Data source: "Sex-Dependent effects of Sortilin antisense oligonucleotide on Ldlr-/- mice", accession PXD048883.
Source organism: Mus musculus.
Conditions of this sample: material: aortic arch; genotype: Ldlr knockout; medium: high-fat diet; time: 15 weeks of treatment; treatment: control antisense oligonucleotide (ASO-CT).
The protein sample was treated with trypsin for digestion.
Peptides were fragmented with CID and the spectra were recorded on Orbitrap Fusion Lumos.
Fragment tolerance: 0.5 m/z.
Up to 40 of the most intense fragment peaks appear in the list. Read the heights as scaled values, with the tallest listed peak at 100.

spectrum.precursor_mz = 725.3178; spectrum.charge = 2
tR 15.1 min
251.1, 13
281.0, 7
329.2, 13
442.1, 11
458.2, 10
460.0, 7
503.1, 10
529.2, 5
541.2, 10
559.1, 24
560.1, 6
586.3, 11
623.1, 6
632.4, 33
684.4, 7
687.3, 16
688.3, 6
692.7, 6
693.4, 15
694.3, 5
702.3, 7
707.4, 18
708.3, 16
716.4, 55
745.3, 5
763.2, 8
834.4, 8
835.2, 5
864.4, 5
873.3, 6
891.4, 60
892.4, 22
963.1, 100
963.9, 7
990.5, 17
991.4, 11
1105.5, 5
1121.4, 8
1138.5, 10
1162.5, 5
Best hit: GETGDVGM[+15.9949]TGAEGPR
Match confidence: very high
Also possible: -
Modified residues: oxidation on M8 | Elemental formula: C56H92N18O25S | Calculated monoisotopic mass: 1448.6202 Da | Explained intensity: 62% | Bond coverage: 11 of 14 | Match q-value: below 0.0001 | Order not shown by the fragments: G1-E2, G13-R15
Ions assigned:
329.2: y3
442.1: b5-H2O
458.2: y4
460.0: b5
529.2: y5
541.2: b6-H2O
559.1: b6
560.1: b6+i
586.3: y6
632.4: y13^2
687.3: y7
688.3: y7+i
716.4: p-H2O^2
745.3: b8-H2O
763.2: b8
834.4: y8
835.2: y8+i
864.4: b9
873.3: y9-H2O
891.4: y9
892.4: y9+i
990.5: y10
991.4: y10+i
1105.5: y11
1121.4: b12
1162.5: y12